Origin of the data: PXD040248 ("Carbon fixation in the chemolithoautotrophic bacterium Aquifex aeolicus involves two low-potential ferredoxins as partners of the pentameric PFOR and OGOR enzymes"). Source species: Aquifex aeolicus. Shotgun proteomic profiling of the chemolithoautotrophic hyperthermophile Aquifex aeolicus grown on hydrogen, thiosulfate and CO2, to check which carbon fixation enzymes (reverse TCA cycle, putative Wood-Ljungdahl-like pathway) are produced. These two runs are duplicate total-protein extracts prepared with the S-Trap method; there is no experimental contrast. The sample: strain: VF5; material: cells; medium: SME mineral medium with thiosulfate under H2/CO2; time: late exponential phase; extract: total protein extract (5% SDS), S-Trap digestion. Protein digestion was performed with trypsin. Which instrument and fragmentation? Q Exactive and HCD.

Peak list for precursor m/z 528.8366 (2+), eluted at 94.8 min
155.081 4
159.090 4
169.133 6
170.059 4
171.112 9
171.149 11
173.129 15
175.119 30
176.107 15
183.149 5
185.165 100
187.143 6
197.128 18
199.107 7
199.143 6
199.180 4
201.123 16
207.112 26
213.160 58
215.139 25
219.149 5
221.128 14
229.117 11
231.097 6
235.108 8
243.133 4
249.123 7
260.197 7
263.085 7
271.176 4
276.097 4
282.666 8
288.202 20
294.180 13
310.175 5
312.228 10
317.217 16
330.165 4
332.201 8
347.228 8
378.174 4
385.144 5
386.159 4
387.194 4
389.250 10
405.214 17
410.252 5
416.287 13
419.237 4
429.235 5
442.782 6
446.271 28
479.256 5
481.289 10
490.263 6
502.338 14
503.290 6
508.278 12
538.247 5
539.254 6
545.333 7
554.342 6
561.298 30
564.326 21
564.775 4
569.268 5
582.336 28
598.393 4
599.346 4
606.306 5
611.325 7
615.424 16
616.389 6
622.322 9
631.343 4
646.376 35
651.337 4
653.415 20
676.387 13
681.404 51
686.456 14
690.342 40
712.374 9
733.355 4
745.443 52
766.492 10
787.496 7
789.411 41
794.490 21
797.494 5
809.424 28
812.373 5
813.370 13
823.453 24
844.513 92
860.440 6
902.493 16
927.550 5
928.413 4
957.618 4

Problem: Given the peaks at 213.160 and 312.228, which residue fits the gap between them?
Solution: The interval measures 99.068 and matches valine (V), residue mass 99.068.

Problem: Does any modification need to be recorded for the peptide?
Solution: The answer is no.

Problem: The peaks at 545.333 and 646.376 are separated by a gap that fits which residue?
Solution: Taking the difference yields 101.043, in agreement with threonine (T), residue mass 101.048.

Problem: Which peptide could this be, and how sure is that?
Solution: VIVVTEVGLK
Match confidence: high
Other candidates: none close

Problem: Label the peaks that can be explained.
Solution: 185.165 [a2], 213.160 [b2], 260.197 [y2], 312.228 [b3], 317.217 [y3], 330.165 [internal-VTE], 416.287 [y4], 429.235 [internal-VVTE], 545.333 [y5], 646.376 [y6], 745.443 [y7], 844.513 [y8]

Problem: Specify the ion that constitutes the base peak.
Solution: The peak at m/z 185.165 belongs to a2, i.e. the first 2 residues (VI), charge 1+, minus CO.

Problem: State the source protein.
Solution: Quinolinate synthase (nadA, O67730), residues 244 to 253.